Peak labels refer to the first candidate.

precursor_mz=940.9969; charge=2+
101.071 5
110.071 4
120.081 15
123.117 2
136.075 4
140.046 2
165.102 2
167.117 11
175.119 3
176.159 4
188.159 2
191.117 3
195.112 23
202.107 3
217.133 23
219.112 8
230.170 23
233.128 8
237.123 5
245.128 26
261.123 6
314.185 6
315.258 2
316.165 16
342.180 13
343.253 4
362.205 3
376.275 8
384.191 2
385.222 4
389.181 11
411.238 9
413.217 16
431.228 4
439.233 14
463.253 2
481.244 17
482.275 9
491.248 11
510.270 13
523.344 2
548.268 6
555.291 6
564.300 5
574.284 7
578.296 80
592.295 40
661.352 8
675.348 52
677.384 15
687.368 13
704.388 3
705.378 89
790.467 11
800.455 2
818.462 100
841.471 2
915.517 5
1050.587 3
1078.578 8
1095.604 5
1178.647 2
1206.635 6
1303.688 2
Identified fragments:
ion	m/z
y2 +AF	237.123
y3 +F	384.191
y4 +P	481.244
y5 +P	578.296
y6 +P	675.348
b2 +[TMT6plex]-C[Carbamidomethyl]T	491.248
b3 +T	592.295
b4 +L	705.378
b5 +L	818.462
b6 +P	915.517
b7 +Y	1078.578
b8 +Q	1206.635
b9 +P	1303.688
y2-H2O	219.112
b3-H2O	574.284
b4-H2O	687.368
b5-H2O	800.455
a1	362.205
a2	463.253
a3	564.300
a4	677.384
a5	790.467
a7	1050.587
a8	1178.647
int(PP-CO)	167.117
int(PP)	195.112
int(PF-CO)	217.133
int(PY-CO)	233.128
int(PF)	245.128
int(PY)	261.123
int(PFA)	316.165
int(PPF)	342.180
int(PYQ)	389.181
int(PPFA)	413.217
int(PPPF)	439.233
int(PPPFA)	510.270
immonium Q	101.071
immonium F	120.081
immonium Y	136.075
tag ion	230.170
Rank 1: [TMT6plex]-C[Carbamidomethyl]TTLLPYQPPPFAF (confidence 0.99)
Modified residues: a TMT 6/10/11-plex tag on the N-terminus and carbamidomethylation on C1 | Elemental formula: C88[13C]4H134N17[15N]O22S | Calculated monoisotopic mass: 1879.9745 Da | Precursor mass error: +2.5 ppm | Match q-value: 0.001 | Species: Nematostella vectensis | Precursor neutral mass: 1879.979 Da

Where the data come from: This one is from Nematostella vectensis. Recorded for this sample: material: decellularized mesoglea (extracellular matrix). The digesting enzyme was trypsin. Measured on Q Exactive.